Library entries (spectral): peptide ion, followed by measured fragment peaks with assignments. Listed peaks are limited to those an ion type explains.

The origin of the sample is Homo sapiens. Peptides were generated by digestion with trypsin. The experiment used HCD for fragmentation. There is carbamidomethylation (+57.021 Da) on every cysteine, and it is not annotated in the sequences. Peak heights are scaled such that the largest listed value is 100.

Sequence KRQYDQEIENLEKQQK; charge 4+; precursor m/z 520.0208
101.0716[16.9] "immonium Q"
102.0555[26.5] "immonium E"
129.1023[100.0] "y(1)-H2O+"
130.0867[21.0] "y(1)-NH3+"
136.0761[17.8] "immonium Y"
147.1127[27.4] "y(1)+"
215.1397[21.6] "int EI-CO"
243.1337[11.0] "int EI"
258.1457[11.6] "y(2)-NH3+"
337.6663[32.7] "b(5)-NH3++"
346.1801[41.0] "b(5)++"
386.2064[15.3] "y(3)-NH3+"
444.2503[11.7] "y(7)++"
466.2180[17.3] "b(7)-NH3++"
474.7307[30.9] "b(7)++"
499.7642[10.8] "y(8)-H2O++"
508.7696[21.3] "y(8)++"
515.5198[14.0] "precursor-H2O++++"
515.7675[53.1] "precursor-NH3++++"
516.0174[47.4] "precursor-NH3++++ 13C"
531.3255[22.9] "y(4)+"
565.3151[28.7] "y(9)++"
595.7944[30.3] "b(9)++"
629.8365[21.7] "y(10)++"
642.3515[10.9] "y(5)-H2O+"
644.2983[14.9] "b(10)-NH3++"
652.8173[38.7] "b(10)++"
660.3662[32.3] "y(5)+"
674.3300[11.4] "b(5)-NH3+"
685.3536[23.4] "y(11)-NH3++"
691.3511[17.7] "b(5)+"
709.3494[11.9] "b(11)++"
887.5015[10.3] "y(7)+"
Chance of being right: 0.99

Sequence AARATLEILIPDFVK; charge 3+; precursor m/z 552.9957
120.0807[9.0] "immonium F"
129.1023[15.1] "y(1)-H2O+"
130.0865[7.2] "y(1)-NH3+"
147.1129[13.5] "y(1)+"
183.1500[6.6] "int IP-CO"
199.1812[8.0] "int IL-CO"
211.1441[2.5] "int IP"
213.0872[11.2] "int PD"
215.1400[2.2] "int TL"
227.1759[4.5] "int IL"
246.1810[15.2] "y(2)+"
303.1706[7.1] "y(5)++"
326.1713[2.1] "int IPD"
357.2004[4.1] "b(7)++"
360.1553[29.2] "int PDF"
393.2493[11.6] "y(3)+"
413.7430[3.9] "b(8)++"
459.2250[13.9] "int PDFV"
471.2680[6.3] "b(5)+"
473.2408[3.6] "int IPDF"
508.2775[6.3] "y(4)+"
556.3541[4.4] "a(6)+"
584.3547[14.8] "b(6)+"
587.3245[2.4] "y(5)-H2O+"
605.3302[100.0] "y(5)+"
685.3975[12.3] "a(7)+"
713.3945[99.2] "b(7)+"
718.4155[42.3] "y(6)+"
798.4854[6.8] "a(8)+"
826.4794[71.6] "b(8)+"
831.4988[18.7] "y(7)+"
911.5696[11.5] "a(9)+"
939.5623[37.8] "b(9)+"
944.5835[5.3] "y(8)+"
Chance of being right: 0.99

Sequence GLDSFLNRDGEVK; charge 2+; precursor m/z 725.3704
120.0808[22.3] "immonium F"
129.1024[36.5] "y(1)-H2O+"
130.0863[37.6] "y(1)-NH3+"
143.1180[49.7] "a(2)+"
147.1128[58.7] "y(1)+"
171.1129[25.7] "b(2)+"
203.0658[7.3] "int DS"
228.1342[5.6] "int LN"
228.1700[7.2] "y(2)-H2O+"
246.1812[63.8] "y(2)+"
286.1391[16.3] "b(3)+"
355.1613[6.5] "b(4)-H2O+"
373.1693[10.1] "b(4)+"
432.2456[30.2] "y(4)+"
492.2462[4.9] "a(5)+"
502.2321[6.5] "b(5)-H2O+"
520.2413[6.1] "b(5)+"
547.2761[4.7] "y(5)+"
582.8047[45.8] "y(10)++"
640.3190[23.6] "y(11)++"
696.8561[5.7] "y(12)++"
703.3753[9.9] "y(6)+"
716.3664[12.9] "precursor-H2O++"
716.8667[14.3] "precursor-H2O++ 13C"
800.3879[8.1] "y(7)-NH3+"
817.4156[37.6] "y(7)+"
903.4709[7.5] "b(8)+"
913.4721[7.7] "y(8)-NH3+"
930.5013[37.3] "y(8)+"
1018.4964[42.9] "b(9)+"
1075.5164[6.7] "b(10)+"
1077.5669[18.7] "y(9)+"
1147.5709[6.4] "y(10)-NH3+"
1164.5995[18.1] "y(10)+"
1176.5701[12.8] "a(11)+"
1187.5328[5.2] "b(11)-NH3+"
1204.5612[100.0] "b(11)+"
1262.5964[4.8] "y(11)-NH3+"
1275.6331[9.2] "a(12)+"
1279.6259[20.3] "y(11)+"
1303.6277[33.7] "b(12)+"
Chance of being right: 0.99

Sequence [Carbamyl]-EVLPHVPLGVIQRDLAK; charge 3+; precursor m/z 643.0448
145.0612[7.2] "a(1)+"
147.1129[10.0] "y(1)+"
173.0559[51.4] "b(1)+"
201.1232[8.0] "y(2)-NH3+"
207.1242[4.3] "int PH-CO"
209.1398[6.8] "int HV-CO"
218.1503[2.8] "y(2)+"
229.1182[5.3] "int DL"
235.1190[77.9] "int PH"
237.1357[10.5] "int HV"
244.1293[9.4] "a(2)+"
272.1242[64.3] "b(2)+"
331.2328[6.4] "y(3)+"
334.1875[26.6] "int PHV"
385.2092[4.2] "b(3)+"
447.2689[4.7] "int VLPH"
514.9765[18.5] "y(14)+++"
515.3113[20.2] "y(14)+++ 13C"
552.6710[1.6] "y(15)+++"
605.3704[23.9] "y(11)++"
619.3190[3.7] "b(5)+"
654.9059[17.3] "y(12)++"
663.3922[1.7] "b(12)++"
718.3878[6.0] "b(6)+"
723.4409[6.6] "y(13)++"
763.4573[1.6] "y(14)-NH3++"
771.9606[56.5] "y(14)++"
828.5041[5.5] "y(15)++"
829.0021[6.9] "y(15)++ 13C"
843.5044[9.8] "y(7)+"
878.0350[1.6] "y(16)++"
878.5400[2.6] "y(16)++ 13C"
942.5717[3.0] "y(8)+"
999.5995[8.3] "y(9)+"
1191.7155[2.8] "y(11)-H2O+"
1192.7181[5.6] "y(11)-NH3+"
1209.7336[100.0] "y(11)+"
1308.8007[12.4] "y(12)+"
Chance of being right: 0.99

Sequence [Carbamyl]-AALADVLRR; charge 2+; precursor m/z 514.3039
157.1337[11.0] "int AL-CO"
158.0925[19.5] "a(2)+"
175.1191[100.0] "y(1)+"
185.1286[10.8] "int AL"
186.0874[66.3] "b(2)+"
256.1657[10.1] "int ALA"
271.1765[39.1] "a(3)+"
272.1900[95.3] "y(4)++"
299.1714[25.9] "b(3)+"
300.1553[6.9] "int LAD"
329.7029[8.7] "y(5)++"
365.2219[17.4] "y(6)++"
421.7636[24.8] "y(7)++"
427.2773[11.1] "y(3)-NH3+"
457.2823[27.8] "y(8)++"
505.7905[93.4] "precursor-NH3++"
526.3456[15.6] "y(4)-NH3+"
543.3724[16.0] "y(4)+"
641.3724[35.8] "y(5)-NH3+"
658.4013[13.8] "y(5)+"
712.4102[56.3] "y(6)-NH3+"
729.4363[29.0] "y(6)+"
825.4948[22.0] "y(7)-NH3+"
842.5191[7.5] "y(7)+"
853.4810[8.3] "b(8)+"
896.5310[10.8] "y(8)-NH3+"
Chance of being right: 0.99